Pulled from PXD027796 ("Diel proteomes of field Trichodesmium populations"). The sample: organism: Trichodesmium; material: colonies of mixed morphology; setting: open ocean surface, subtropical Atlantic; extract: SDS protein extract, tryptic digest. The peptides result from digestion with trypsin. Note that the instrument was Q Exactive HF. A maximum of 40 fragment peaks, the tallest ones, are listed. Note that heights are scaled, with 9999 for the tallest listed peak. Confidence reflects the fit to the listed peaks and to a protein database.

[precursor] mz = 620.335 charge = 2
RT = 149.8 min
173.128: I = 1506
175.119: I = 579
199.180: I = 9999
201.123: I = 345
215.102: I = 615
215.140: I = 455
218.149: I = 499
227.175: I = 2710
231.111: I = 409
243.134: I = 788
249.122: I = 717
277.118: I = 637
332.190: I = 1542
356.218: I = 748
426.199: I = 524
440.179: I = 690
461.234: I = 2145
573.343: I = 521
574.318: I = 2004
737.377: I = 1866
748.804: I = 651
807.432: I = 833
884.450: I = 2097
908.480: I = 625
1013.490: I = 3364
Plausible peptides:
1. LIEFYLENAK, 0.99
Formula: C59H90N12O17
Monoisotopic mass: 1238.6547 Da
Explained intensity: 85%
Bonds covered: 7 of 9
Neutral mass: 1238.655 Da
Stretches of unproven order: A9-K10
Peak annotations: 218.149 [y2+ +AK], 332.190 [y3+ +N], 461.234 [y4+ +E], 574.318 [y5+ +L], 737.377 [y6+ +Y], 884.450 [y7+ +F], 1013.490 [y8+ +E], 227.175 [b2+ +LI], 356.218 [b3+ +E], 908.480 [b7+], 201.123 [y2-NH3+], 199.180 [a2+], 215.140 [internal IE-CO], 243.134 [internal IE], 249.122 [internal EF-CO], 277.118 [internal EF], 440.179 [internal EFY]